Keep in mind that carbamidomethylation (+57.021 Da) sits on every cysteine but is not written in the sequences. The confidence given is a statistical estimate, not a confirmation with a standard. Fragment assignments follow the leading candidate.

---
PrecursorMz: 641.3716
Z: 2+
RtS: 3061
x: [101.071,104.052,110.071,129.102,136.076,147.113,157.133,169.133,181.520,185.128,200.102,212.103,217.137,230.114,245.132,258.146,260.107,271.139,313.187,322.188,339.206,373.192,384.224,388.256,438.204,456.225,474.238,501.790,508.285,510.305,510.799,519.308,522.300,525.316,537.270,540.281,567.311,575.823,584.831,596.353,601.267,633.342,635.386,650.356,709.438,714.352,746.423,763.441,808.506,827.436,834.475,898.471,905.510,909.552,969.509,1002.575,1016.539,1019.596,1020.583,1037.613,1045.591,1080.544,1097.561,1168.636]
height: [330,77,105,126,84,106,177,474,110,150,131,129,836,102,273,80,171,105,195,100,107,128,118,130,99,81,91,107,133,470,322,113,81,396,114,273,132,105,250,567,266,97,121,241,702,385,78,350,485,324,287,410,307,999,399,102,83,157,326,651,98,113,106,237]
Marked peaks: 147.113 = y1+ +K | 388.256 = y3+ +LQ | 525.316 = y4+ +H | 596.353 = y5+ +A | 709.438 = y6+ +L | 808.506 = y7+ +V | 909.552 = y8+ +T | 1037.613 = y9+ +Q | 519.308 = y9++ | 584.831 = y10++ +M | 245.132 = b2+ +IM | 373.192 = b3+ +Q | 474.238 = b4+ +T | 129.102 = y1-H2O+ | 258.146 = y2-NH3+ | 508.285 = y4-NH3+ | 1019.596 = y9-H2O+ | 1020.583 = y9-NH3+ | 510.305 = y9-H2O++ | 510.799 = y9-NH3++ | 575.823 = y10-H2O++ | 456.225 = b4-H2O+ | 217.137 = a2+ | 212.103 = internal QT-H2O | 230.114 = internal QT | 260.107 = internal MQ | 322.188 = internal LAH | 101.071 = Q immonium | 104.052 = M immonium | 110.071 = H immonium
Suggested sequence: IMQTVLAHLQK, near certain
PTMs: none
Formula: C57H100N16O15S
Calculated monoisotopic mass: 1280.7275 Da
Matched intensity: 57%
Source protein: Uncharacterized protein (TGME49_309600, A0A125YR84)
Residues: 603-613
Taxon: Toxoplasma gondii
Observed mass: 1280.729 Da
Residues whose order the peaks leave open: L9-Q10
Looks chimeric with: LAQAALLYM(ox)GSK [z=2] - 185.128 = b2+ | 313.187 = b3+ | 384.224 = b4+ | 438.204 = y4+ | 601.267 = y5+ | 714.352 = y6+ | 827.436 = y7+ | 898.471 = y8+ | 969.509 = y9+ | 1097.561 = y10+

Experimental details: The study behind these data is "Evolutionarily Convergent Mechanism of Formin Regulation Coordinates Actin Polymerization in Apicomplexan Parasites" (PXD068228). The sample material stems from Toxoplasma gondii ME49. Experimental condition: strain: ME49; extract: in-gel tryptic digest. Protein cleavage by trypsin. The peptides were measured on Orbitrap Eclipse.